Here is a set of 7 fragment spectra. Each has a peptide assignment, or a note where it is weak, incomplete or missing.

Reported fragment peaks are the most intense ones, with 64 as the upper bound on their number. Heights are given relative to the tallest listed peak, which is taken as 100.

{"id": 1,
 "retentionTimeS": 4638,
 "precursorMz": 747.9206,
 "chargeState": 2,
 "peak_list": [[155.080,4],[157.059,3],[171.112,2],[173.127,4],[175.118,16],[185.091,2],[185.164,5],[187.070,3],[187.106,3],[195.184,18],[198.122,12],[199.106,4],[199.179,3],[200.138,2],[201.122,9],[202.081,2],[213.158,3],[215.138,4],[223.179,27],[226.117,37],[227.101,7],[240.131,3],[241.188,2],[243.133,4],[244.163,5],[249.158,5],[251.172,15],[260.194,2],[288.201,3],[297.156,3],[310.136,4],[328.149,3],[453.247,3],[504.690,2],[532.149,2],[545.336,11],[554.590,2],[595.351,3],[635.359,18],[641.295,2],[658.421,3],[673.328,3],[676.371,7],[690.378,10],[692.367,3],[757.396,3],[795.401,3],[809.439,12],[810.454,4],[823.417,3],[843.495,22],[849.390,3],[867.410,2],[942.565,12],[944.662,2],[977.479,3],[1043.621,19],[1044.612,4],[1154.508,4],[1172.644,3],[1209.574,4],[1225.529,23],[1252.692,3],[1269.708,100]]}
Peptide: PQPETVGQLGTVLR (confident)
Interpreted peaks:
m/z 175.118: y1
m/z 288.201: y2
m/z 545.336: y5
m/z 658.421: y6
m/z 843.495: y8
m/z 942.565: y9
m/z 1043.621: y10
m/z 1172.644: y11
m/z 1269.708: y12
m/z 635.359: y12^2
m/z 226.117: b2
m/z 690.378: y13-18^2
m/z 198.122: a2
m/z 171.112: int LG
m/z 173.127: int TV-28
m/z 185.164: int VL-28
m/z 199.106: int PE-28
m/z 201.122: int TV
m/z 213.158: int VL
m/z 227.101: int PE
m/z 310.136: int PET-18
m/z 328.149: int PET

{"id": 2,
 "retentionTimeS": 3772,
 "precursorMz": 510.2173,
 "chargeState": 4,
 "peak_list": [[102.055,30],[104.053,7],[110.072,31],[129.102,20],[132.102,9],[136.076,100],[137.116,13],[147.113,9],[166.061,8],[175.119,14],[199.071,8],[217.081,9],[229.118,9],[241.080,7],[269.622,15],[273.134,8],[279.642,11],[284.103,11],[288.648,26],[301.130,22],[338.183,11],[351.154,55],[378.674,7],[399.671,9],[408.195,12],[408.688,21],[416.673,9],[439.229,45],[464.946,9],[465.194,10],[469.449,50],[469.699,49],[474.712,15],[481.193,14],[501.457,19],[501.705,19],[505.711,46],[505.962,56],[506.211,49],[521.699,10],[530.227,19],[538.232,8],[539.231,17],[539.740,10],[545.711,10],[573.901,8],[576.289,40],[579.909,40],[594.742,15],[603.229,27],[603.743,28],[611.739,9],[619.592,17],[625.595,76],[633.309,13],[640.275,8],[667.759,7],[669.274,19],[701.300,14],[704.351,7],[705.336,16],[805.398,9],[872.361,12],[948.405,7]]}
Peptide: YHREDMEEDQEHTYR (confident)
Interpreted peaks:
m/z 175.119: y1
m/z 338.183: y2
m/z 439.229: y3
m/z 576.289: y4
m/z 288.648: y4^2
m/z 705.336: y5
m/z 474.712: y7^2
m/z 539.231: y8^2
m/z 669.274: y10^2
m/z 579.909: y13^3
m/z 625.595: y14^3
m/z 469.449: y14^4
m/z 301.130: b2
m/z 229.118: b3^2
m/z 701.300: b5
m/z 351.154: b5^2
m/z 416.673: b6^2
m/z 481.193: b7^2
m/z 545.711: b8^2
m/z 603.229: b9^2
m/z 279.642: y4-18^2
m/z 408.195: y6-18^2
m/z 408.688: y6-17^2
m/z 530.227: y8-18^2
m/z 273.134: a2
m/z 505.711: parent-18^4
m/z 505.962: parent-17^4
m/z 102.055: imm(E)
m/z 104.053: imm(M)
m/z 110.072: imm(H)
m/z 136.076: imm(Y)
m/z 469.699: y14^4+i
m/z 506.211: parent-17^4+i

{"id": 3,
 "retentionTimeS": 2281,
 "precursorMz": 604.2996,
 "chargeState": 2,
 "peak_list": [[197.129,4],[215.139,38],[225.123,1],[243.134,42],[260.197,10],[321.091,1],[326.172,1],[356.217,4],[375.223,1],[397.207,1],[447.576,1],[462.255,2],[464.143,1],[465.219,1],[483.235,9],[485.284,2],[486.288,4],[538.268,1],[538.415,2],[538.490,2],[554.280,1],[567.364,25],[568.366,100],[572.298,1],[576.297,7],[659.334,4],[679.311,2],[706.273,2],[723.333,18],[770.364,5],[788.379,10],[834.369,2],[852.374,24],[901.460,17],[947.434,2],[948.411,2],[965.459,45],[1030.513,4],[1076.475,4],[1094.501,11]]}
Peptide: LELEM[Oxidation]NSDLK (confident)
Interpreted peaks:
m/z 260.197: y2
m/z 375.223: y3
m/z 462.255: y4
m/z 576.297: y5
m/z 723.333: y6
m/z 852.374: y7
m/z 965.459: y8
m/z 483.235: y8^2
m/z 1094.501: y9
m/z 243.134: b2
m/z 356.217: b3
m/z 659.334: y6-64
m/z 788.379: y7-64
m/z 834.369: y7-18
m/z 901.460: y8-64
m/z 225.123: b2-18
m/z 215.139: a2
m/z 572.298: parent-64^2
m/z 464.143: int M[Oxidation]NSD

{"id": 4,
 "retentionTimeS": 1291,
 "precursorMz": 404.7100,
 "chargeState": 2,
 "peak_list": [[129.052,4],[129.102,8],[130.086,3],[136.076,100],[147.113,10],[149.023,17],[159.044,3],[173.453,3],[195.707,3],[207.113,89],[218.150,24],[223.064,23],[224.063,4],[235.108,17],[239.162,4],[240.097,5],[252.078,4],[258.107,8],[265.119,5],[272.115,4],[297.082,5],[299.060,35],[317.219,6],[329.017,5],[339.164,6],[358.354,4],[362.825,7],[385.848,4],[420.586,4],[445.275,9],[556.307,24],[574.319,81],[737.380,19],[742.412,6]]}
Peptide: AYEQVAK (probable)
Interpreted peaks:
m/z 147.113: y1
m/z 218.150: y2
m/z 317.219: y3
m/z 445.275: y4
m/z 574.319: y5
m/z 737.380: y6
m/z 235.108: b2
m/z 129.102: y1-18
m/z 130.086: y1-17
m/z 556.307: y5-18
m/z 207.113: a2
m/z 240.097: int EQ-18
m/z 258.107: int EQ
m/z 136.076: imm(Y)

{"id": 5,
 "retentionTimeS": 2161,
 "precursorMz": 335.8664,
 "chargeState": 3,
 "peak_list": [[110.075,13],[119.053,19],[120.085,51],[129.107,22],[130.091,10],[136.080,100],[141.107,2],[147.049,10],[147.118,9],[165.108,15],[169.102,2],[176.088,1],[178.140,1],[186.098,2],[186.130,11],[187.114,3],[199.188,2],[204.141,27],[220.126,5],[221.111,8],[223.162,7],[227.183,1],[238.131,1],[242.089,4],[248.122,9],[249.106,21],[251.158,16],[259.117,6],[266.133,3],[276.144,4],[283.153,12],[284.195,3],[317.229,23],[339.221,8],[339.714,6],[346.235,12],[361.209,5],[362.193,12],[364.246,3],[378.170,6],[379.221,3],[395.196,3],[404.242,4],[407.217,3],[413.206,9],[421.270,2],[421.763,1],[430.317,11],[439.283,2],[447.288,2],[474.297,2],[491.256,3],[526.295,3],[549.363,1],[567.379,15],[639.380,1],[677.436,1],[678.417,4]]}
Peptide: FYKHILGK (possible)
Interpreted peaks:
m/z 678.417: y6-17
m/z 339.714: y6-17^2

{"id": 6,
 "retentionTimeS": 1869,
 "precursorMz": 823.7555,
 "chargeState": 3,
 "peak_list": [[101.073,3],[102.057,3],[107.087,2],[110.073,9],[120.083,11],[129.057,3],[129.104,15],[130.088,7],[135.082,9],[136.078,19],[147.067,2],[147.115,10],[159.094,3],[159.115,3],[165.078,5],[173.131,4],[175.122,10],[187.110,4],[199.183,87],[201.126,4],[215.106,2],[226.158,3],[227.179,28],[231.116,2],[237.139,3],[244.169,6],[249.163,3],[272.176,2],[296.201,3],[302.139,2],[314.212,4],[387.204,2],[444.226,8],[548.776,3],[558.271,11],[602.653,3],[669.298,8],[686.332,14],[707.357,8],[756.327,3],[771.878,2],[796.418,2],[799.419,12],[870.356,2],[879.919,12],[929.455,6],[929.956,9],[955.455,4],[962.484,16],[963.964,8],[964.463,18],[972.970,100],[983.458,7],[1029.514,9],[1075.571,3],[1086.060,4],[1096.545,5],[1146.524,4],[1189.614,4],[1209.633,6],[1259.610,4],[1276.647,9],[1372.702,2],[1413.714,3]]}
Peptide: [Acetyl]-KKLISVDTEHSNIYLQNGPDR (confident)
Interpreted peaks:
m/z 175.122: y1
m/z 387.204: y3
m/z 444.226: y4
m/z 558.271: y5
m/z 686.332: y6
m/z 799.419: y7
m/z 962.484: y8
m/z 1075.571: y9
m/z 1189.614: y10
m/z 1276.647: y11
m/z 1413.714: y12
m/z 707.357: y12^2
m/z 771.878: y13^2
m/z 879.919: y15^2
m/z 929.455: y16^2
m/z 972.970: y17^2
m/z 1029.514: y18^2
m/z 1086.060: y19^2
m/z 1259.610: y11-17
m/z 963.964: y17-18^2
m/z 964.463: y17-17^2
m/z 159.115: int SV-28
m/z 173.131: int IS-28
m/z 187.110: int SV
m/z 199.183: int LI-28
m/z 201.126: int IS
m/z 215.106: int VD
m/z 227.179: int LI
m/z 296.201: int LIS-18
m/z 302.139: int SVD
m/z 314.212: int LIS
m/z 101.073: imm(Q)
m/z 102.057: imm(E)
m/z 110.073: imm(H)
m/z 136.078: imm(Y)
m/z 929.956: y16^2+i

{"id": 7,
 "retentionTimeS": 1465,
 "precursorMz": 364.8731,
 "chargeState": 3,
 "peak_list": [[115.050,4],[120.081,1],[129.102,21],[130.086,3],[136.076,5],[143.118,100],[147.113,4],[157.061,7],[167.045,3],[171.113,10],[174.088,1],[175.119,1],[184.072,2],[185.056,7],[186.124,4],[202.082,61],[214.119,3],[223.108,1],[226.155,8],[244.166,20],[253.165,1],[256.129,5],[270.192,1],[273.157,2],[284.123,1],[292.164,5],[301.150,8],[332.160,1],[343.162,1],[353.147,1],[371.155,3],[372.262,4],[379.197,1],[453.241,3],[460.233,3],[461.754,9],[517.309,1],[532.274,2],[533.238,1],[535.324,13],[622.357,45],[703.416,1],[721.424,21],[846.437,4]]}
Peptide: GISNVSYKPK (confident)
Interpreted peaks:
m/z 147.113: y1
m/z 244.166: y2
m/z 372.262: y3
m/z 535.324: y4
m/z 622.357: y5
m/z 721.424: y6
m/z 461.754: y8^2
m/z 171.113: b2
m/z 129.102: y1-18
m/z 130.086: y1-17
m/z 226.155: y2-18
m/z 703.416: y6-18
m/z 453.241: b5-18
m/z 143.118: a2
m/z 174.088: int SN-28
m/z 184.072: int SN-18
m/z 186.124: int NV-28
m/z 202.082: int SN
m/z 214.119: int NV
m/z 292.164: int YK
m/z 301.150: int SNV
m/z 379.197: int SYK
m/z 136.076: imm(Y)

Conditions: In terms of species, the sample is from Homo sapiens. The technique used to fragment the peptides was HCD.